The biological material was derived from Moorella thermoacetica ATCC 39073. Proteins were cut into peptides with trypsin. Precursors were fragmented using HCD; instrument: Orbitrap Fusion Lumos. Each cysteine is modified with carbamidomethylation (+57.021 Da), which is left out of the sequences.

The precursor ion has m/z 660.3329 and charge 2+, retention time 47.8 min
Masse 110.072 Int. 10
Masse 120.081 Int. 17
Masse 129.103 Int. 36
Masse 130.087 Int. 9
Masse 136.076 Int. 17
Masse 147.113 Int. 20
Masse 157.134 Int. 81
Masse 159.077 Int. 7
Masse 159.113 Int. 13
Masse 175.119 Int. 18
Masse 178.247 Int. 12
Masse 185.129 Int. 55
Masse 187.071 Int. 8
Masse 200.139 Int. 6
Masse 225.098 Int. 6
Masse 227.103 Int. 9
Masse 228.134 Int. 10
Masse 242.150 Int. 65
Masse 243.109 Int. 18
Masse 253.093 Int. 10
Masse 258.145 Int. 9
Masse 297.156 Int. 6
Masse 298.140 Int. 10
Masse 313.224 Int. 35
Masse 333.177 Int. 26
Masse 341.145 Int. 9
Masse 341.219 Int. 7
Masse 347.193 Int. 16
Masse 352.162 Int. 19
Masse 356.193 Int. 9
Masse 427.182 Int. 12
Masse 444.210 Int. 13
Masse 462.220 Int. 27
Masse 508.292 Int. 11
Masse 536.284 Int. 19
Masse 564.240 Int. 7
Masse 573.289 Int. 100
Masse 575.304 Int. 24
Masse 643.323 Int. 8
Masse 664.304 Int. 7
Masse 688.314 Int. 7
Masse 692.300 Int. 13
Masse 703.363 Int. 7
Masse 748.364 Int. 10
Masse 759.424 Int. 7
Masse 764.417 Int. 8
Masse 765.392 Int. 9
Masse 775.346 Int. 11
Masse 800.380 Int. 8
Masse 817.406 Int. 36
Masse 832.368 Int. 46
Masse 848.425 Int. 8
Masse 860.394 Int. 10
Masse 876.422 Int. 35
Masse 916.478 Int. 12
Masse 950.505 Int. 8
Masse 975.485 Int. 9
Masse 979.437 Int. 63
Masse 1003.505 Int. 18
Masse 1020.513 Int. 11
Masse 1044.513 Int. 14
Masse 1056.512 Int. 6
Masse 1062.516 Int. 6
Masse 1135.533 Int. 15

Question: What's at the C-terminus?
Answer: That is lysine (K).

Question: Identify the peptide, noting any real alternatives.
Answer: LAGVFGSDPEAEK
Conf.: fairly high, 90%
Close rivals: none

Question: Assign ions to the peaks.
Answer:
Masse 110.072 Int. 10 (unassigned)
Masse 120.081 Int. 17 (Imm-F)
Masse 129.103 Int. 36 (y1-H2O)
Masse 130.087 Int. 9 (y1-NH3)
Masse 136.076 Int. 17 (unassigned)
Masse 147.113 Int. 20 (y1)
Masse 157.134 Int. 81 (a2)
Masse 159.077 Int. 7 (unassigned)
Masse 159.113 Int. 13 (unassigned)
Masse 175.119 Int. 18 (unassigned)
Masse 178.247 Int. 12 (unassigned)
Masse 185.129 Int. 55 (b2)
Masse 187.071 Int. 8 (unassigned)
Masse 200.139 Int. 6 (unassigned)
Masse 225.098 Int. 6 (unassigned)
Masse 227.103 Int. 9 (internal PE)
Masse 228.134 Int. 10 (internal AGV)
Masse 242.150 Int. 65 (b3)
Masse 243.109 Int. 18 (unassigned)
Masse 253.093 Int. 10 (unassigned)
Masse 258.145 Int. 9 (y2-H2O)
Masse 297.156 Int. 6 (unassigned)
Masse 298.140 Int. 10 (internal PEA)
Masse 313.224 Int. 35 (a4)
Masse 333.177 Int. 26 (unassigned)
Masse 341.145 Int. 9 (unassigned)
Masse 341.219 Int. 7 (b4)
Masse 347.193 Int. 16 (y3)
Masse 352.162 Int. 19 (unassigned)
Masse 356.193 Int. 9 (unassigned)
Masse 427.182 Int. 12 (internal PEAE)
Masse 444.210 Int. 13 (unassigned)
Masse 462.220 Int. 27 (unassigned)
Masse 508.292 Int. 11 (unassigned)
Masse 536.284 Int. 19 (unassigned)
Masse 564.240 Int. 7 (unassigned)
Masse 573.289 Int. 100 (y5)
Masse 575.304 Int. 24 (unassigned)
Masse 643.323 Int. 8 (unassigned)
Masse 664.304 Int. 7 (unassigned)
Masse 688.314 Int. 7 (y6)
Masse 692.300 Int. 13 (unassigned)
Masse 703.363 Int. 7 (unassigned)
Masse 748.364 Int. 10 (unassigned)
Masse 759.424 Int. 7 (unassigned)
Masse 764.417 Int. 8 (unassigned)
Masse 765.392 Int. 9 (unassigned)
Masse 775.346 Int. 11 (y7)
Masse 800.380 Int. 8 (unassigned)
Masse 817.406 Int. 36 (unassigned)
Masse 832.368 Int. 46 (y8)
Masse 848.425 Int. 8 (unassigned)
Masse 860.394 Int. 10 (unassigned)
Masse 876.422 Int. 35 (unassigned)
Masse 916.478 Int. 12 (unassigned)
Masse 950.505 Int. 8 (unassigned)
Masse 975.485 Int. 9 (unassigned)
Masse 979.437 Int. 63 (y9)
Masse 1003.505 Int. 18 (unassigned)
Masse 1020.513 Int. 11 (unassigned)
Masse 1044.513 Int. 14 (unassigned)
Masse 1056.512 Int. 6 (unassigned)
Masse 1062.516 Int. 6 (unassigned)
Masse 1135.533 Int. 15 (y11)

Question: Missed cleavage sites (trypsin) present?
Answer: Zero missed sites.

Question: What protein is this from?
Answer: SLH domain-containing protein (Moth_2088, Q2RGQ8), residues 169 to 181.